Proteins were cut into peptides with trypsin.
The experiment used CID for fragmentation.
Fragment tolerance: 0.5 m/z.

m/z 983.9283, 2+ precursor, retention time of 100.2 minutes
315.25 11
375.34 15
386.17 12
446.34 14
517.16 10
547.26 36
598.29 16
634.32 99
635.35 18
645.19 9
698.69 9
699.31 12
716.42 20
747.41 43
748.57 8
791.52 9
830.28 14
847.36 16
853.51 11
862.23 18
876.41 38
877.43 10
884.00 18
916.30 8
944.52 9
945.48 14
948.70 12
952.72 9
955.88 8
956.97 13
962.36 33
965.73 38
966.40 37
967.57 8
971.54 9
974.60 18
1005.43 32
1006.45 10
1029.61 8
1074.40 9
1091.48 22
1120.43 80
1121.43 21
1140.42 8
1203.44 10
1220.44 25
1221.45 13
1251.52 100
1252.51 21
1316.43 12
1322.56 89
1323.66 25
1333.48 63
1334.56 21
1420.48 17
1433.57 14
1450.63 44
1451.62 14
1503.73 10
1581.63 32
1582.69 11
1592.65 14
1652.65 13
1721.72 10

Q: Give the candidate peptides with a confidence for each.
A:
- NEAAMQAMDEELSTAEAR, 0.99

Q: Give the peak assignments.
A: 315.25 = b3, 375.34 = y3, 386.17 = b4, 446.34 = y4, 517.16 = b5, 547.26 = y5, 634.32 = y6, 635.35 = y6 M+1, 645.19 = b6, 699.31 = b7-NH3, 716.42 = b7, 747.41 = y7, 748.57 = y7 M+1, 791.52 = y14++, 830.28 = b8-NH3, 847.36 = b8, 853.51 = y16-H2O++, 876.41 = y8, 877.43 = y8 M+1, 962.36 = b9, 1005.43 = y9, 1006.45 = y9 M+1, 1074.40 = b10-NH3, 1091.48 = b10, 1120.43 = y10, 1121.43 = y10 M+1, 1203.44 = b11-NH3, 1220.44 = b11, 1221.45 = b11 M+1, 1251.52 = y11, 1252.51 = y11 M+1, 1316.43 = b12-NH3, 1322.56 = y12, 1323.66 = y12 M+1, 1333.48 = b12, 1334.56 = b12 M+1, 1420.48 = b13, 1433.57 = y13-NH3, 1450.63 = y13, 1451.62 = y13 M+1, 1581.63 = y14, 1582.69 = y14 M+1, 1592.65 = b15, 1652.65 = y15, 1721.72 = b16